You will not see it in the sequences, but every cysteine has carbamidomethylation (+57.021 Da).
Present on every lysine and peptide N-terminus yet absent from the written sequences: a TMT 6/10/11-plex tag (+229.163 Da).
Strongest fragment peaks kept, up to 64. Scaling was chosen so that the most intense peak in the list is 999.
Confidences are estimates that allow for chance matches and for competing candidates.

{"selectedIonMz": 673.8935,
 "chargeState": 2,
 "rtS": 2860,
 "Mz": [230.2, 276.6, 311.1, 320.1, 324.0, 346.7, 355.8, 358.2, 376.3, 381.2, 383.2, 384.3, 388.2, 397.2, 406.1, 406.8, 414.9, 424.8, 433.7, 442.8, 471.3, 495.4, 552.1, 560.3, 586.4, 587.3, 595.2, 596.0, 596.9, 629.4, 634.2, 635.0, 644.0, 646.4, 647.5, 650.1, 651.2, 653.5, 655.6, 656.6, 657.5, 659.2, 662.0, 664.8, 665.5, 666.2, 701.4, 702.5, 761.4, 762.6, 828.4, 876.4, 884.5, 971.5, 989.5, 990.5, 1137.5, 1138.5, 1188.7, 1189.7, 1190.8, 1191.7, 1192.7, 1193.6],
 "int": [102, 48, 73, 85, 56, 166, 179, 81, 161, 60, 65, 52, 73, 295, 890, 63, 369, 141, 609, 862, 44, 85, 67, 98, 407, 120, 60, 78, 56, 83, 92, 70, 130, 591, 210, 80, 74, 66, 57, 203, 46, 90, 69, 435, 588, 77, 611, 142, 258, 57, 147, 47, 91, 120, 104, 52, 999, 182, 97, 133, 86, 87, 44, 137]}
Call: QIDDNRK
How sure: 98%
Could also be: -
Modifications: only the fixed ones
Elemental formula: C51[13C]8H101N15[15N]2O18
Matched intensity: 31%
Bonds covered: 5 of 6
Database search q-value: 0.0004
Source protein: Integrin alpha-6 (ITGA6, P23229)
Taxon: Homo sapiens
Ion assignments: 358.2 is b1 | 376.3 is y1 | 381.2 is y4^2+ | 471.3 is b2 | 495.4 is y6^2+ | 586.4 is b3 | 587.3 is b3 M+1 | 629.4 is y3-NH3 | 646.4 is y3 | 647.5 is y3 M+1 | 664.8 is precursor-H2O^2+ | 701.4 is b4 | 702.5 is b4 M+1 | 761.4 is y4 | 762.6 is y4 M+1 | 876.4 is y5 | 971.5 is b6 | 989.5 is y6 | 990.5 is y6 M+1

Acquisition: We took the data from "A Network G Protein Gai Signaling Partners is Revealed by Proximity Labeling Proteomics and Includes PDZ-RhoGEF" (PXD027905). Origin (species): Homo sapiens. Protease for the digest: trypsin. Fragment spectra were generated by CID and measured on Orbitrap Fusion. MS2 resolution: low (0.5 m/z tolerance).